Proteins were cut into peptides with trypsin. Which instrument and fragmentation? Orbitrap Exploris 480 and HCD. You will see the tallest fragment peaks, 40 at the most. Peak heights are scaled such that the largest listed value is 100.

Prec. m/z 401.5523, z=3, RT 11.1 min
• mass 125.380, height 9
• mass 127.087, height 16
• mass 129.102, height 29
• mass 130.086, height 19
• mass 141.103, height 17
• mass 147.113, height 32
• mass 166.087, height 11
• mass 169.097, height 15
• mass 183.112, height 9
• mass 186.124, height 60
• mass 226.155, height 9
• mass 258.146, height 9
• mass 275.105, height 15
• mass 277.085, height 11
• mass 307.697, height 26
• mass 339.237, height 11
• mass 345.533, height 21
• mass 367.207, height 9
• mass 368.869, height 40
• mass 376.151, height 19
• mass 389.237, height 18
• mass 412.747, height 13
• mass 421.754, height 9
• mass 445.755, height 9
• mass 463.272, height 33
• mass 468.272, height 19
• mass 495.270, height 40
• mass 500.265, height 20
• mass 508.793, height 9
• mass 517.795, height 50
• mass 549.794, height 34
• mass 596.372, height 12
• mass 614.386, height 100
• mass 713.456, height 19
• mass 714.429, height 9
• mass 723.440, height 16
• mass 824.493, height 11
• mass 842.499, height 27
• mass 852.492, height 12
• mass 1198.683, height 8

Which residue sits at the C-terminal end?
Lysine (K).

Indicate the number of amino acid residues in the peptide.
Peptide length = 10 residues.

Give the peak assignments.
129.102: y1-H2O; 130.086: y1-NH3; 147.113: y1; 186.124: a2; 226.155: internal PK; 258.146: y2-H2O; 277.085: internal M(+15.99)E; 307.697: y5++; 339.237: internal PKL; 376.151: internal VM(+15.99)E; 389.237: y3; 412.747: y7-H2O++; 421.754: y7++; 463.272: y8-CH4SO++; 495.270: y8++; 596.372: y5-H2O; 614.386: y5; 713.456: y6; 824.493: y7-H2O; 842.499: y7

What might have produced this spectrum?
  NVM(+15.99)EVPKLEK (prob. 99%)

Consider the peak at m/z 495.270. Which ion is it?
The annotation at m/z 495.270 is y8++, which stands for the last 8 residues (MEVPKLEK), charge 2+.

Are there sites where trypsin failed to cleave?
Yes: after K7 (1 in all).

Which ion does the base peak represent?
What appears at m/z 614.386 is y5, namely the last 5 residues (PKLEK), charge 1+.